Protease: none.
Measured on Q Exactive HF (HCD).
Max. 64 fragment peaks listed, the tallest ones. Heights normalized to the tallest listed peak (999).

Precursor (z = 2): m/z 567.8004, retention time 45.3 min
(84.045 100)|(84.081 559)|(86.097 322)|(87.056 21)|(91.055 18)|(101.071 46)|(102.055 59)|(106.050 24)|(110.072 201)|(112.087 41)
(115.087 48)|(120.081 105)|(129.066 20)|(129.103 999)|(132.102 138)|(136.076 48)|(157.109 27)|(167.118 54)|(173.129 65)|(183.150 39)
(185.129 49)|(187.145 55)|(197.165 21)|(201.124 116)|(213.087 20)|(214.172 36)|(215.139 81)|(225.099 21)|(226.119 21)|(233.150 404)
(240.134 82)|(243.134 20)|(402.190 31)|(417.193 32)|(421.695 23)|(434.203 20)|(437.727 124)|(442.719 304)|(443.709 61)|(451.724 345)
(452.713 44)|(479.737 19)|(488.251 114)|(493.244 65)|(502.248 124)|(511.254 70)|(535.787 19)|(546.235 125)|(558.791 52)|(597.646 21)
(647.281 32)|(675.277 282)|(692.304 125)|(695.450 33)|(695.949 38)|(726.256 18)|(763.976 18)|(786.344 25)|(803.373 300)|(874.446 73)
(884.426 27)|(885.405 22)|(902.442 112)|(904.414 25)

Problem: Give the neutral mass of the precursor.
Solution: Taking the proton mass 1.00728 off the m/z and then multiplying by 2 gives 1133.586 Da.

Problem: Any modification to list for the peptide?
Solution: The answer is no.

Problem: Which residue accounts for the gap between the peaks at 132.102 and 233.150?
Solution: The step is 101.048; threonine (T) has residue mass 101.048 and matches it.

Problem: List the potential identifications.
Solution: REMEEKVTL (confidence 99%)

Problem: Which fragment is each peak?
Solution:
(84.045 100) E-H2O immonium|(84.081 559) K-NH3 immonium|(86.097 322) L/I immonium|(87.056 21) unknown|(91.055 18) unknown|(101.071 46) unknown|(102.055 59) E immonium|(106.050 24) unknown|(110.072 201) unknown|(112.087 41) R-NH3 immonium
(115.087 48) unknown|(120.081 105) unknown|(129.066 20) unknown|(129.103 999) unknown|(132.102 138) y1|(136.076 48) unknown|(157.109 27) unknown|(167.118 54) unknown|(173.129 65) internal VT-CO|(183.150 39) unknown
(185.129 49) unknown|(187.145 55) unknown|(197.165 21) unknown|(201.124 116) internal VT|(213.087 20) unknown|(214.172 36) unknown|(215.139 81) y2-H2O|(225.099 21) unknown|(226.119 21) unknown|(233.150 404) y2
(240.134 82) unknown|(243.134 20) unknown|(402.190 31) b6²⁺|(417.193 32) b3|(421.695 23) unknown|(434.203 20) unknown|(437.727 124) unknown|(442.719 304) b7-H2O²⁺|(443.709 61) unknown|(451.724 345) b7²⁺
(452.713 44) unknown|(479.737 19) unknown|(488.251 114) unknown|(493.244 65) b8-H2O²⁺|(502.248 124) b8²⁺|(511.254 70) unknown|(535.787 19) unknown|(546.235 125) b4|(558.791 52) parent-H2O²⁺|(597.646 21) unknown
(647.281 32) a5|(675.277 282) b5|(692.304 125) unknown|(695.450 33) unknown|(695.949 38) unknown|(726.256 18) unknown|(763.976 18) unknown|(786.344 25) b6-NH3|(803.373 300) b6|(874.446 73) a7
(884.426 27) b7-H2O|(885.405 22) unknown|(902.442 112) b7|(904.414 25) unknown

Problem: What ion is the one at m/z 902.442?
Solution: mz=902.442; ion=b7; description=the first 7 residues (REMEEKV), charge 1+

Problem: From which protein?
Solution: Serine/threonine-protein kinase Nek9 (NEK9, Q8TD19), residues 313 to 321.

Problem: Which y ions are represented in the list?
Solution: y1 and y2.

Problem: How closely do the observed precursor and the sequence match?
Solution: We calculate m/z 567.7948, so the error is +9.9 ppm.